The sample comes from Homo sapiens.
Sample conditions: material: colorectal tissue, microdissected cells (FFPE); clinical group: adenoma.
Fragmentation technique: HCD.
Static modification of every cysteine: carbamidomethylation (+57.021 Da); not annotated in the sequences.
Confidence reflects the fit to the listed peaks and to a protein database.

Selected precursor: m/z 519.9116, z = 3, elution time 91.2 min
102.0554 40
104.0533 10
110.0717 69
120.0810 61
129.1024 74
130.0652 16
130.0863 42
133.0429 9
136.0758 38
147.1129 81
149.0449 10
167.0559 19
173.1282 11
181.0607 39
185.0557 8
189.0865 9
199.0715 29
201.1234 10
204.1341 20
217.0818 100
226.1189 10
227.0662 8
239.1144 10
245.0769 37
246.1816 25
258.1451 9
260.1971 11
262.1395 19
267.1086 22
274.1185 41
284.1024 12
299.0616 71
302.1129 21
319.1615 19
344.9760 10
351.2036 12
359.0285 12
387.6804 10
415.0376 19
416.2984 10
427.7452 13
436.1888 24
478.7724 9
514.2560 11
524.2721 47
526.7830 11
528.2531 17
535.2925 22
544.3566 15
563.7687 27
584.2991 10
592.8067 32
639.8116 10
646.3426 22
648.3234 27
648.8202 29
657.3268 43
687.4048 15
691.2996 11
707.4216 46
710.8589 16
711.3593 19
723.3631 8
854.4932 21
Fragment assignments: immonium E = 102.0554, immonium F = 120.0810, y1-H2O = 129.1024, y1-NH3 = 130.0863, immonium Y = 136.0758, y1 = 147.1129, a2 = 217.0818, b2-H2O = 227.0662, b2 = 245.0769, y2 = 260.1971, y3 = 416.2984, y6 2+ = 427.7452, y8-NH3 2+ = 526.7830, y8 2+ = 535.2925, y4 = 544.3566, y9-NH3 2+ = 584.2991, y9 2+ = 592.8067, y10-H2O 2+ = 648.3234, y10-NH3 2+ = 648.8202, y10 2+ = 657.3268, y5 = 707.4216, y6 = 854.4932
First choice: DEEDNTFYQRLK (99%)
Elemental formula: C67H100N18O25
Calculated monoisotopic mass: 1556.7107 Da
Precursor error: +1.5 ppm
Source protein: Latexin (LXN, Q9BS40)
Protein's organism: Homo sapiens
Measured neutral mass: 1556.713 Da